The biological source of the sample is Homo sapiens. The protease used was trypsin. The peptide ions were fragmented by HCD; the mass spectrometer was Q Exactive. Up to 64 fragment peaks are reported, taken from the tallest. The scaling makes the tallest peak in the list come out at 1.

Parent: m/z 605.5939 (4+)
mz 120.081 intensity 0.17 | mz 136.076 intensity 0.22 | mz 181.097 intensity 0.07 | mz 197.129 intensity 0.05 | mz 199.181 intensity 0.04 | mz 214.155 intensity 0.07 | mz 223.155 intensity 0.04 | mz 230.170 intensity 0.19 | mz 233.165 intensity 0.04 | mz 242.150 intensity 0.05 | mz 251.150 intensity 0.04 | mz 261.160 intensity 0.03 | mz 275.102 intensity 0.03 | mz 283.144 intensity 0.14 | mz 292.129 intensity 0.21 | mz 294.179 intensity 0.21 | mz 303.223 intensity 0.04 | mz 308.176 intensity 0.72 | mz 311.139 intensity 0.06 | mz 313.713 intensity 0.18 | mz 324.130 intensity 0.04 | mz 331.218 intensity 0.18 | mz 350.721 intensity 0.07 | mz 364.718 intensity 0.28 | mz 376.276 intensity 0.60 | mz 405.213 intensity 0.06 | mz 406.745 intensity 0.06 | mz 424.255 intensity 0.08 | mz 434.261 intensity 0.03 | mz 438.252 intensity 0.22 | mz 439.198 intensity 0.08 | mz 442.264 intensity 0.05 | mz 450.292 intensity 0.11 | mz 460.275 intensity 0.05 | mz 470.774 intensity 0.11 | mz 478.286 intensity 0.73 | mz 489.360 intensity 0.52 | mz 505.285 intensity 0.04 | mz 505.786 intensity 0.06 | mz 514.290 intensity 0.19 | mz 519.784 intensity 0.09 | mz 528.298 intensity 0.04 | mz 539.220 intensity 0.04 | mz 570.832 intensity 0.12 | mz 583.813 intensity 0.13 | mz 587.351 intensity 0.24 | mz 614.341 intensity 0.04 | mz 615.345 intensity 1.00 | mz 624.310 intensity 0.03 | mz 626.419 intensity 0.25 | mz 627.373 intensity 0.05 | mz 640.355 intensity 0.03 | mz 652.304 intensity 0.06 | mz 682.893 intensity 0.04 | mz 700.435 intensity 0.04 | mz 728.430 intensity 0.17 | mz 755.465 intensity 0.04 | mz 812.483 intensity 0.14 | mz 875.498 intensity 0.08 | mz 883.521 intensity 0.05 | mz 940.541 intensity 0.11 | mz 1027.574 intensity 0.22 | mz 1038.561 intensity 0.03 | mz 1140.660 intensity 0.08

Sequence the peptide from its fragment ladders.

The precursor sits at m/z 605.5939 with charge 4+, so the neutral mass is 2418.346 Da.

We read the y series from the C-terminus, starting from water plus a proton (19.018):
y1 376.276: +357.258 = K(+229.16)
y2 489.360: +113.084 = L/I
y3 626.419: +137.059 = H
y4 755.465: +129.046 = E
y5 812.483: +57.018 = G
y6 883.521: +71.038 = A
y7 940.541: +57.020 = G
y8 1027.574: +87.033 = S
y9 1140.660: +113.086 = L/I
From the final y ion to the full peptide (MH+): 1278.69 = an unresolved gap

Reading the b ions from the N-terminus, with a proton (1.007) as the start:
b1 331.218: +330.211 = T with the terminal +229.16
b2 478.286: +147.068 = F
b3 615.345: +137.059 = H
b4 728.430: +113.085 = L/I
b5 875.498: +147.068 = F
b6 1038.561: +163.063 = Y

b 1038.561 plus y 1140.660 differs from the neutral mass plus two protons by 241.14 = a gap, perhaps L/I + Q

So far the sequence reads (tmt)-TFHLFY[241.14]LSGAGEHLK(tmt), with masses in place of the unread parts. Mass does not tell L from I, so L stands for either.

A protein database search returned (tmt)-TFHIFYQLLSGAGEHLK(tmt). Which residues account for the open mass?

241.14 = QL (calculated 241.143)
The peptide's calculated mass is 2418.347 Da.

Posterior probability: 99%
Fragment annotation: b(3) (615.345); b(2) (478.286); b(3)++ (308.176); y(1) (376.276); y(2) (489.360); b(4)++ (364.718); y(3) (626.419); a(3) (587.351); immonium Y (136.076); b(5)++ (438.252); y(8) (1027.574); int(YQ) (292.129); y(8)++ (514.290); tag ion (230.170); y(3)++ (313.713); b(1) (331.218); b(4) (728.430); immonium F (120.081); y(5) (812.483); int(FY-CO) (283.144); b(7)++ (583.813); y(9)++ (570.832); y(7) (940.541); y(7)++ (470.774); a(2) (450.292); b(6)++ (519.784); y(9) (1140.660); int(FYQ) (439.198); b(5) (875.498); int(QL-CO) (214.155); int(YQL) (405.213); int(FY) (311.139); y(5)++ (406.745); b(2)-H2O (460.275); y(10)++ (627.373); int(QL) (242.150); y(6) (883.521); y(6)++ (442.264); int(IF-CO) (233.165); y(11)-NH3++ (682.893); int(GEH) (324.130); int(HI) (251.150); int(HI-CO) (223.155); y(4) (755.465); y(8)-H2O++ (505.285); a(4) (700.435); a(1) (303.223); b(8)++ (640.355); int(IF) (261.160); b(6) (1038.561)